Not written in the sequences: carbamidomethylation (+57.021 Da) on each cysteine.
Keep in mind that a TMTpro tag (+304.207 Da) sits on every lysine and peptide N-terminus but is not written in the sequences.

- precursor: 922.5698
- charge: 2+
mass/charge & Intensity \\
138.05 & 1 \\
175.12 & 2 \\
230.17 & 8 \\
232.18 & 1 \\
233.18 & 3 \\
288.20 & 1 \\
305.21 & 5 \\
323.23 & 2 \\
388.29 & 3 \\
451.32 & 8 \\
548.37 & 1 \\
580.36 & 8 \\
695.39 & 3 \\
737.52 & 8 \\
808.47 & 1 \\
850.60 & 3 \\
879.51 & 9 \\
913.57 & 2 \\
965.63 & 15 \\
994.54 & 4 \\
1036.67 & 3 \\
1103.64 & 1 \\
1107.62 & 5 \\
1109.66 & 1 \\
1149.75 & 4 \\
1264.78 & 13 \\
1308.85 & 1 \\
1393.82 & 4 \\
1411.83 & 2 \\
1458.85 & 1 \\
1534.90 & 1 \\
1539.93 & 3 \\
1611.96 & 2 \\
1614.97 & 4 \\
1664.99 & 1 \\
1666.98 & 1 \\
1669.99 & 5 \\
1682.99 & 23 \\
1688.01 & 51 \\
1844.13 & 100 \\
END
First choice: KIDALDEK
Confidence: 0.99
Alternatives: none close
Molecular formula: C64[13C]21H145N13[15N]6O24
Monoisotopic mass: 1843.1236 Da
Precursor error: +0.8 ppm
Matched intensity: 62%
Stretches of unproven order: none
Fragment annotation:
- y1 +K, 451.32
- y2 +E, 580.36
- y3 +D, 695.39
- y4 +L, 808.47
- y5 +A, 879.51
- y6 +D, 994.54
- y7 +I, 1107.62
- b1 +K, 737.52
- b2 +I, 850.60
- b3 +D, 965.63
- b4 +A, 1036.67
- b5 +L, 1149.75
- b6 +D, 1264.78
- b7 +E, 1393.82
- parent-H2O++, 913.57
- parent, 1844.13
- tag ion, 305.21

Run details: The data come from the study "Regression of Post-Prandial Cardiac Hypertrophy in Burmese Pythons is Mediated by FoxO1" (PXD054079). Sample origin: Python bivittatus. Sample conditions: material: heart ventricle tissue; mixed: pooled feeding timepoints (TMT multiplex). Digestion of the proteins employed trypsin. Acquired on Q Exactive HF-X. Fragment m/z values are singly charged equivalents where a charge could be assigned, and as recorded otherwise.